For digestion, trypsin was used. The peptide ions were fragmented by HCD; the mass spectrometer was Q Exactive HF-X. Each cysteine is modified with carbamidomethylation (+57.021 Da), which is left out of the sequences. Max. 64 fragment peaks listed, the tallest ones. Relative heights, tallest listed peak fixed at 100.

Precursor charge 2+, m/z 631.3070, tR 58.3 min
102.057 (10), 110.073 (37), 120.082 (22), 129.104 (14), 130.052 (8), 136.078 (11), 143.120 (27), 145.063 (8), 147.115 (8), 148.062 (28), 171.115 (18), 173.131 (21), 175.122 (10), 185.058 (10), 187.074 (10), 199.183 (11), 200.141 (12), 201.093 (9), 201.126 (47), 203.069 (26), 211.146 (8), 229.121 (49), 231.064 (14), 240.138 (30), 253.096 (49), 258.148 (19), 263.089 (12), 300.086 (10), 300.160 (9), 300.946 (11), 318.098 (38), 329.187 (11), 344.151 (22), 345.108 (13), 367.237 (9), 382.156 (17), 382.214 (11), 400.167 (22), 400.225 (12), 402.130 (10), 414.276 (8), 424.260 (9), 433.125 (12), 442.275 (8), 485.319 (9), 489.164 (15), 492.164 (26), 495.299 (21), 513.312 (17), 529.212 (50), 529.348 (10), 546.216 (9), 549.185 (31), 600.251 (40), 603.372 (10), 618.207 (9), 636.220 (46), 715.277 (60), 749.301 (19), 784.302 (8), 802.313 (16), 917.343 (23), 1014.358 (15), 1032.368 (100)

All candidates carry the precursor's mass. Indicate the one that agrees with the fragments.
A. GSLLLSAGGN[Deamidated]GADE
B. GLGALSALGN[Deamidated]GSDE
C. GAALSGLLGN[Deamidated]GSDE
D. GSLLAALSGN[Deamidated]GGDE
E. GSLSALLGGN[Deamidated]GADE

Answer: D
For the b and y ions, the match counts are 4 for A, 3 for B, 3 for C, 10 for D and 4 for E.

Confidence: 95%
Interpreted peaks:
- 148.062: y1
- 263.089: y2
- 492.164: y5
- 549.185: y6
- 636.220: y7
- 749.301: y8
- 145.063: b2
- 258.148: b3
- 442.275: b5
- 513.312: b6
- 130.052: y1-H2O
- 618.207: y7-H2O
- 240.138: b3-H2O
- 424.260: b5-H2O
- 495.299: b6-H2O
- 414.276: a5
- 329.187: internal ALSG
- 345.108: internal N[Deamidated]GGD
- 102.057: E immonium